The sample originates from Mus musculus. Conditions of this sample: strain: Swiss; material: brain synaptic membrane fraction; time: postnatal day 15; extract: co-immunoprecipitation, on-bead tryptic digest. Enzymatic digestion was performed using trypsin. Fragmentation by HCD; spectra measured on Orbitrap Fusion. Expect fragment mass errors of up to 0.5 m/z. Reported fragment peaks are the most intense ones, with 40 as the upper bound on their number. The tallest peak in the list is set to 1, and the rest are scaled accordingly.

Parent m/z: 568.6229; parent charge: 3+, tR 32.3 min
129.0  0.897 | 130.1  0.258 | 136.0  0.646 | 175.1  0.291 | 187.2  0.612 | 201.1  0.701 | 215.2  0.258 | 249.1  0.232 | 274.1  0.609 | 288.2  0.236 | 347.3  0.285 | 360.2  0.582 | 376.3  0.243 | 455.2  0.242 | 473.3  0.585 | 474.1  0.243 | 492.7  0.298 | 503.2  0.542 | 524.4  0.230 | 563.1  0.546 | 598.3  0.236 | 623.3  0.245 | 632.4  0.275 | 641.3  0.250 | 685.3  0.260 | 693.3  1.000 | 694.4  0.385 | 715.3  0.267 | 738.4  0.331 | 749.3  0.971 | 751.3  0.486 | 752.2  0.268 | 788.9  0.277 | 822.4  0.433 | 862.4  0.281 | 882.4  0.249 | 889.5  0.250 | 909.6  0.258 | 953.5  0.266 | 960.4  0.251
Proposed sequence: DLGHTVQMEGYLGRK (99%)
Modified residues: none | Monoisotopic mass: 1702.8461 Da | Matched intensity: 55% | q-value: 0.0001 | From protein: Spectrin beta chain (Sptb, Q3UGX2) | Protein positions: 2175-2189 | Species: Mus musculus | Measured neutral mass: 1702.847 Da | Order taken from the database: D1-L2, G3-H4, T5-V6, G10-Y11, G13-K15
Explained peaks: {"693.3": "y6", "129.0": "y1-H2O", "201.1": "a2", "136.0": "immonium Y", "473.3": "y4", "360.2": "y3", "751.3": "b7", "822.4": "y7", "694.4": "y6 isotope", "738.4": "y13++", "492.7": "y13+++", "347.3": "y6++", "632.4": "y11-H2O++", "752.2": "b7 isotope", "953.5": "y8", "641.3": "y11++", "882.4": "b8", "623.3": "b6", "376.3": "b7++", "455.2": "y4-H2O"}